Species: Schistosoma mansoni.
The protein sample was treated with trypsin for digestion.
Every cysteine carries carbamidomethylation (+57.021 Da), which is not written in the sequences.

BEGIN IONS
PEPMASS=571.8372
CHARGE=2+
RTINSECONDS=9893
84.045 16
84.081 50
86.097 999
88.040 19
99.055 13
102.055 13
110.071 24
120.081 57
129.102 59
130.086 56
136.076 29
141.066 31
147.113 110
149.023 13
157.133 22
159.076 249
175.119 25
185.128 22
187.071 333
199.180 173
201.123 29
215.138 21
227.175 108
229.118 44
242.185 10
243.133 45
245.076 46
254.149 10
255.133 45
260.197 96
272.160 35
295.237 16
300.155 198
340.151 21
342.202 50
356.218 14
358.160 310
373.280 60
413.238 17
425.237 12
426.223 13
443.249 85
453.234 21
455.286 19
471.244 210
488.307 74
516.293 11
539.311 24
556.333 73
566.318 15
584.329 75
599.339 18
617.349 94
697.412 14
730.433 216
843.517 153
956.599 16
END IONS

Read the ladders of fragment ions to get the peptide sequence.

The precursor at m/z 571.8372 with charge 2+ has a neutral mass of 1141.660 Da.

y ladder, read from the C-terminal end, beginning with water plus a proton (19.018):
y1 147.113: +128.095 = K
y2 260.197: +113.084 = L/I
y3 373.280: +113.083 = L/I
y4 488.307: +115.027 = D
y5 617.349: +129.042 = E
y6 730.433: +113.084 = L/I
y7 843.517: +113.084 = L/I
y8 956.599: +113.082 = L/I
From: last y ion; to: whole peptide (MH+); difference: 186.07 = a gap consistent with W, or A + D, or E + G

The b-ion series, read from the N-terminus, with a start of 1.007 (one proton):
b ion 187.071: +186.064 = a gap consistent with W, or A + D, or E + G
b ion 300.155: +113.084 = L/I
b ion 413.238: +113.083 = L/I

So far the sequence reads (186.064 Da)LLLEDLLK, with masses in place of the unread parts. L = Leu or Ile.

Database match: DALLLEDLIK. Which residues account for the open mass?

186.064 Da is DA, whose residues add up to 186.064.
Calculated mass 1141.659 Da; observed 1141.660 Da.

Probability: 0.99
Fragment assignments:
immonium E-H2O 84.045
immonium K-NH3 84.081
immonium L/I 86.097
a1 88.040
immonium E 102.055
y1-H2O 129.102
y1-NH3 130.086
y1 147.113
internal-AL-CO 157.133
a2 159.076
internal-AL 185.128
b2 187.071
internal-LL-CO 199.180
internal-DL-CO 201.123
internal-LE-CO 215.138
internal-LL 227.175
internal-DL 229.118
y2-H2O 242.185
internal-LE 243.133
internal-ED 245.076
y2 260.197
a3 272.160
b3 300.155
internal-LED-H2O 340.151
internal-DLI 342.202
internal-LLE 356.218
internal-LED 358.160
y3 373.280
b4 413.238
internal-LLED 471.244
y4 488.307
y5-H2O 599.339
y5 617.349
y6 730.433
y7 843.517
y8 956.599